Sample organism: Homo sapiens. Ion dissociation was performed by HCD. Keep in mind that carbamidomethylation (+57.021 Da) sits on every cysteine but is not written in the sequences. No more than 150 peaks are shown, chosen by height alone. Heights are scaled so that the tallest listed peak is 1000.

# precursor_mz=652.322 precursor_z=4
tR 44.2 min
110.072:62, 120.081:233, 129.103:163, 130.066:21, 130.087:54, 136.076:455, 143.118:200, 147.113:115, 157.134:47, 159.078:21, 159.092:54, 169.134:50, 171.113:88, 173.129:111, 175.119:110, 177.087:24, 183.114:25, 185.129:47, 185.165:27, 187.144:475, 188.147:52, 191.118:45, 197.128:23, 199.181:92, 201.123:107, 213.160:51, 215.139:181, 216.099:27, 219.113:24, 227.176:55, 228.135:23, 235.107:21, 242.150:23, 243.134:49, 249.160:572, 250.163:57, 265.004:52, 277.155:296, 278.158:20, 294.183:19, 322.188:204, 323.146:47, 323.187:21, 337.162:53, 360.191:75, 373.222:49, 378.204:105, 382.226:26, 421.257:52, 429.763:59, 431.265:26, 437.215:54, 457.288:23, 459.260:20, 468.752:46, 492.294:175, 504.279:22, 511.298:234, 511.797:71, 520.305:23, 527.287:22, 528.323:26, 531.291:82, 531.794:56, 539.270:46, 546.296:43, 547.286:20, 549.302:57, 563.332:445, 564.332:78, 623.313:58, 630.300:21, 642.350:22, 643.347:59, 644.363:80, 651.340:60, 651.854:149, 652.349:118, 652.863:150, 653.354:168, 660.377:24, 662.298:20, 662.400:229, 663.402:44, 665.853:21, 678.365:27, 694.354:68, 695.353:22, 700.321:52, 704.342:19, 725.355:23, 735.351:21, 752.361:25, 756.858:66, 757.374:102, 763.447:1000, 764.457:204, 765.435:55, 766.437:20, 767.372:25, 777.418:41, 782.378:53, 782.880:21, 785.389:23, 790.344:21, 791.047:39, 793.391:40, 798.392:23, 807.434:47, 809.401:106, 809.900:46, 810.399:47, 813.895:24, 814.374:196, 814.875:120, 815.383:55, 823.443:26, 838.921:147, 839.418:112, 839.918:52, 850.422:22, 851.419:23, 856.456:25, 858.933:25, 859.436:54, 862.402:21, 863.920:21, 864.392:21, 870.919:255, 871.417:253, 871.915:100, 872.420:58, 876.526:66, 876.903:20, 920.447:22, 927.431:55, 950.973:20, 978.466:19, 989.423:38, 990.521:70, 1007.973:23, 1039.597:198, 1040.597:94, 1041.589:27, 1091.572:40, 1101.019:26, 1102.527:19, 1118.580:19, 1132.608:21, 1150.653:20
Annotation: 175.119 (y1 +R) | 322.188 (y2 +F) | 421.257 (y3 +V) | 492.294 (y4 +A) | 563.332 (y5 +A) | 662.400 (y6 +V) | 763.447 (y7 +T) | 382.226 (y7^2) | 876.526 (y8 +L) | 1039.597 (y9 +Y) | 520.305 (y9^2) | 171.113 (b1 +[Acetyl]-K) | 323.187 (y6-NH3^2) | 373.222 (y7-H2O^2) | 429.763 (y8-H2O^2) | 511.298 (y9-H2O^2) | 143.118 (a1) | 173.129 (internal TV-CO) | 183.114 (internal TV-H2O) | 187.144 (internal LT-CO) | 197.128 (internal LT-H2O) | 201.123 (internal TV) | 215.139 (internal LT) | 242.150 (internal VAA) | 249.160 (internal YL-CO) | 277.155 (internal YL) | 360.191 (internal YLT-H2O) | 378.204 (internal YLT) | 110.072 (imm H) | 120.081 (imm F) | 136.076 (imm Y) | 188.147 (internal LT-CO 13C) | 250.163 (internal YL-CO 13C) | 278.158 (internal YL 13C) | 511.797 (y9-H2O^2 13C) | 564.332 (y5 13C) | 663.402 (y6 13C) | 764.457 (y7 13C) | 1040.597 (y9 13C)
Ranked matches:
1. [Acetyl]-KNMMAACDPRHGRYLTVAAVFR: 0.90
Chemical formula: C112H180N36O30S3
Calculated mass: 2605.2828 Da
Cleavages seen: 10 of 21
Observed mass: 2605.259 Da